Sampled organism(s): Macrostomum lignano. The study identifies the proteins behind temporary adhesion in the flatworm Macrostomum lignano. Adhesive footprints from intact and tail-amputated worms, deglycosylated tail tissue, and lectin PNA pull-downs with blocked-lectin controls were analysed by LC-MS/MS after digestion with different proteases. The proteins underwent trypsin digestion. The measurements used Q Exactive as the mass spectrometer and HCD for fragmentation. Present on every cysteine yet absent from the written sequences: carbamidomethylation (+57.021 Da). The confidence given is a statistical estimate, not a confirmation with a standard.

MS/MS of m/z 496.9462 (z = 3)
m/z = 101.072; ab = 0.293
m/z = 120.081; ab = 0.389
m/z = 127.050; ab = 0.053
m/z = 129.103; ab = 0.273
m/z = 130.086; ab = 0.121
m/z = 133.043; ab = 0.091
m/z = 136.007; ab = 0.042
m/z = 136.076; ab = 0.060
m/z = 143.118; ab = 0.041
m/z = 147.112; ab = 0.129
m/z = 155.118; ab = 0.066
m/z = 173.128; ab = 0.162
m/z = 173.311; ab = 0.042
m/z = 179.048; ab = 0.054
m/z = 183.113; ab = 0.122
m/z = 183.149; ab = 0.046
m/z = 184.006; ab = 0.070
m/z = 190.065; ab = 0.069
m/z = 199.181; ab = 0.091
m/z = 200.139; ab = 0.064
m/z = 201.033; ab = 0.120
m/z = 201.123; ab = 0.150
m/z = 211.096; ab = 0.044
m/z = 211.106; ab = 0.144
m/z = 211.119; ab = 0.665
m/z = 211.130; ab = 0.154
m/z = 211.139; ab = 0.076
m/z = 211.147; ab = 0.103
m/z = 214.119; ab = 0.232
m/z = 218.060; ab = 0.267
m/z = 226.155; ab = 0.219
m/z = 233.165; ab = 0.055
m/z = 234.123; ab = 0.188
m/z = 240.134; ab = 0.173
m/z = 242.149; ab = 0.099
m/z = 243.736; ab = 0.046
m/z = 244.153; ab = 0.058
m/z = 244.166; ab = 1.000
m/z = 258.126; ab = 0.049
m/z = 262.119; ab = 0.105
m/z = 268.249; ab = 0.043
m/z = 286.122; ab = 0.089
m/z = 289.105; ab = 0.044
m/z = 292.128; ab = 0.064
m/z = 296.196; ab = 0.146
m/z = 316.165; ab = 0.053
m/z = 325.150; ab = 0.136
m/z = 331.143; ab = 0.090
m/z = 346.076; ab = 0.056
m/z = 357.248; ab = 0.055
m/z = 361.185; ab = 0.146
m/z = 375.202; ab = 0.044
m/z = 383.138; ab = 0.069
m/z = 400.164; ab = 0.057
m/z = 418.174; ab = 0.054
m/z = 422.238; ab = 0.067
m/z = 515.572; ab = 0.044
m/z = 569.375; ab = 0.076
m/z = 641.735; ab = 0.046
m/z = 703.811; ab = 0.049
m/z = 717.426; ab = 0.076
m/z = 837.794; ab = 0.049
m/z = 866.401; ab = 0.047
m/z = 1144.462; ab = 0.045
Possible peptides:
#1 GCLSLLQVNFIPK (prob. 99%)
Theoretical neutral mass: 1487.8170 Da | Precursor mass error: -0.2 ppm | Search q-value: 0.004 | Precursor neutral mass: 1487.817 Da | Order taken from the database: G1-C2, L5-Q7, V8-F10
Peaks accounted for: y2+ (244.166); imm. F (120.081); imm. Q (101.072); y1-H2O+ (129.103); b2+ (218.060); y2-H2O+ (226.155); internal-VNF (361.185); y1+ (147.112); y1-NH3+ (130.086); imm. C(cam) (133.043); b3+ (331.143); y6+ (717.426); a2+ (190.065); y4-NH3++ (244.153); b4-H2O+ (400.164); y3+ (357.248); b4+ (418.174); internal-NFI (375.202)